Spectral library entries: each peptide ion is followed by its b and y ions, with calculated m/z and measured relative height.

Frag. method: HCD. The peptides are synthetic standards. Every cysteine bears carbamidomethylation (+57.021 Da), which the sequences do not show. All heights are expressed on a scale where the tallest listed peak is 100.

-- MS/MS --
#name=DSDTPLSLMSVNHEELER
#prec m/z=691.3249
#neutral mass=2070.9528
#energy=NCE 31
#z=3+
m/z|norm. int.|Ion
175.119|10|y1
203.066|21|b2
304.162|3|y2
318.093|17|b3
406.698|3|y6²⁺
417.246|6|y3
419.141|26|b4
463.720|6|y7²⁺
513.254|3|y8²⁺
546.288|12|y4
556.770|16|y9²⁺
622.290|21|y10²⁺
675.331|12|y5
678.832|18|y11²⁺
722.348|63|y12²⁺
778.891|27|y13²⁺
812.390|16|y6
827.417|100|y14²⁺
877.941|9|y15²⁺
926.433|33|y7
935.454|8|y16²⁺
1025.501|15|y8
1112.533|42|y9
1243.574|30|y10
1356.658|9|y11
1443.690|15|y12
1556.774|2|y13

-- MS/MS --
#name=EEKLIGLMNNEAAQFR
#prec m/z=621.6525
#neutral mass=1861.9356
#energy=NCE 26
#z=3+
m/z|norm. int.|Ion
175.119|14|y1
259.092|4|b2
322.187|16|y2
418.206|3|y7²⁺
450.246|27|y3
475.228|5|y8²⁺
500.271|9|b4
521.283|66|y4
540.748|4|y9²⁺
571.797|5|b10²⁺
592.320|100|y5
613.356|14|b5
636.319|10|b11²⁺
670.377|5|b6
707.356|5|b13²⁺
721.363|29|y6
783.461|18|b7
835.406|23|y7
914.502|10|b8
949.449|18|y8
1028.544|5|b9

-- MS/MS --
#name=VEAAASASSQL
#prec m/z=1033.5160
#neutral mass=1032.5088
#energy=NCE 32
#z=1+
m/z|norm. int.|Ion
229.118|48|b2
260.160|32|y2
300.155|100|b3
347.193|18|y3
371.193|73|b4
434.225|11|y4
442.230|45|b5
505.262|7|y5
529.262|40|b6
592.294|8|y6
600.299|27|b7
663.331|5|y7
687.331|11|b8
734.368|1|y8
774.363|2|b9
902.421|2|b10

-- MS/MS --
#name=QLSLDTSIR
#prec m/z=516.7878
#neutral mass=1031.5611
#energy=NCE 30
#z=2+
m/z|norm. int.|Ion
175.119|8|y1
242.150|11|b2
288.203|3|y2
329.182|4|b3
375.235|10|y3
396.217|1|y7²⁺
476.283|37|y4
591.310|71|y5
704.394|21|y6
791.426|100|y7
904.510|9|y8

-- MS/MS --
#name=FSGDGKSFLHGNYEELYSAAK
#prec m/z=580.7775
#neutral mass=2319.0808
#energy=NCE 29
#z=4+
m/z|norm. int.|Ion
147.113|21|y1
218.150|15|y2
235.108|18|b2
270.145|10|y5²⁺
289.187|13|y3
326.687|8|y6²⁺
376.219|59|y4
407.156|10|b4
513.900|5|b14³⁺
539.282|100|y5
567.272|5|b11²⁺
592.273|5|b6
624.294|26|b12²⁺
638.651|5|y17³⁺
652.366|38|y6
691.323|3|y12²⁺
696.001|10|y19³⁺
705.826|38|b13²⁺
725.011|21|y20³⁺
725.332|28|b20³⁺
747.865|3|y13²⁺
770.347|51|b14²⁺
781.409|33|y7
826.373|13|b8
834.868|72|b15²⁺
864.915|3|y15²⁺
891.410|15|b16²⁺
910.452|5|y8
939.457|5|b9
1076.516|3|b10